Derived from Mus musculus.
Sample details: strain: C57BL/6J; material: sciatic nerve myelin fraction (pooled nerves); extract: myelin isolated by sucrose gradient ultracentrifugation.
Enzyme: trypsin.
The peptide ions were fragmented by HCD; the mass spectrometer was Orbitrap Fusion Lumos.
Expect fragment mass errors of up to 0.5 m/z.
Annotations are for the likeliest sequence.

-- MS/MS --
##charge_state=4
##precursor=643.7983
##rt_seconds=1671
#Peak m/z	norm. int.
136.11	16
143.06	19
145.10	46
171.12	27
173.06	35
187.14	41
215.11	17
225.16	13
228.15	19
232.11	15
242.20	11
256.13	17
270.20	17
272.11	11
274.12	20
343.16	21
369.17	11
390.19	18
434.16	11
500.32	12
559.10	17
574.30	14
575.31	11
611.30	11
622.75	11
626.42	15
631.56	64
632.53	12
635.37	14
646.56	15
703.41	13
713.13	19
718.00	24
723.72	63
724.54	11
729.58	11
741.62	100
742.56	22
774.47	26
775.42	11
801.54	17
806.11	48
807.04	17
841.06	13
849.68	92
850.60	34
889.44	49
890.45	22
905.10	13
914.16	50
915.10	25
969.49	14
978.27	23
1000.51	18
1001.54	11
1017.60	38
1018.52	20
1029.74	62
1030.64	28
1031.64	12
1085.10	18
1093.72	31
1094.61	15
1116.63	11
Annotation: 611.30 is y4 | 774.47 is y5 | 631.56 is y9²⁺ | 713.13 is y10²⁺ | 741.62 is y11²⁺ | 806.11 is y12²⁺ | 849.68 is y13²⁺ | 914.16 is y14²⁺ | 978.27 is y15²⁺ | 1029.74 is y16²⁺ | 1093.72 is y17²⁺ | 729.58 is y17³⁺ | 173.06 is b2 | 274.12 is b3 | 256.13 is b3-H2O | 369.17 is b4-H2O | 145.10 is a2 | 136.11 is imm(Y) | 775.42 is y5 M+1
Proposed peptides:
  TATLQCQESEGYPRPHYSWYR [almost certain]
Modified residues: none | Chemical formula: C114H162N32O35S | Precursor mass error: +1.5 ppm | Share of listed intensity explained: 44% | Cleavages seen: 13 of 20 | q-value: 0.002 | Source protein: Junctional adhesion molecule C (Jam3, Q9D8B7) | Protein positions: 155-175 | Observed mass: 2571.164 Da | Order not shown by the fragments: T1-A2, P13-H16, S18-R21